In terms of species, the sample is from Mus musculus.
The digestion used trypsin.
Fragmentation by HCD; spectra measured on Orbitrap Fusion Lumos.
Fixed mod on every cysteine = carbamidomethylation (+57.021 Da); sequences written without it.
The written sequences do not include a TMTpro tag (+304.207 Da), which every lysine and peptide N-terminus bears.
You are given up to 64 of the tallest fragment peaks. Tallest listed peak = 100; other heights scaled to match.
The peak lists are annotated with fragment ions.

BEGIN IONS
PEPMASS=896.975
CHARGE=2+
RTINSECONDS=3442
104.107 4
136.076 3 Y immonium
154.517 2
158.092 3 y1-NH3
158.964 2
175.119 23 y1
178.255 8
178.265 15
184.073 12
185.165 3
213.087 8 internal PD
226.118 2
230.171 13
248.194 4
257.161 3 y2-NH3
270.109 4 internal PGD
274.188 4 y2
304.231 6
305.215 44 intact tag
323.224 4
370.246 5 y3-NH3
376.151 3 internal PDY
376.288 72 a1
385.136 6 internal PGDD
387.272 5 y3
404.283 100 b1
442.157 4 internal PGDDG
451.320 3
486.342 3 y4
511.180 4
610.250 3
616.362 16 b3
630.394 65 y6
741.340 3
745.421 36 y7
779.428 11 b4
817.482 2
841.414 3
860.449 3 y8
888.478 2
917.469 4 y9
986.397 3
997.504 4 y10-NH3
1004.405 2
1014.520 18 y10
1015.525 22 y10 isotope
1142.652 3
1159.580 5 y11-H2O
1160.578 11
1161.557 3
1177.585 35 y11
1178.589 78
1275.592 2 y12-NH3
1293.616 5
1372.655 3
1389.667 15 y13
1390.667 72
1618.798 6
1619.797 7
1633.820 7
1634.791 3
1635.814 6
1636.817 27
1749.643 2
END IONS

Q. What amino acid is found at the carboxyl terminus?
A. R = arginine.

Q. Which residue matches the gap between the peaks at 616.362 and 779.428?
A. Between the peaks lies a gap of 163.066, matching tyrosine (Y), for which the residue mass is 163.063.

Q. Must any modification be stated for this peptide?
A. No reportable modification.

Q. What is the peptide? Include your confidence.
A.
* VPDYPGDDGSVLVR: very strong

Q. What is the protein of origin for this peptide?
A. Prostaglandin G/H synthase 1 (Ptgs1, P22437), residues 584 to 597.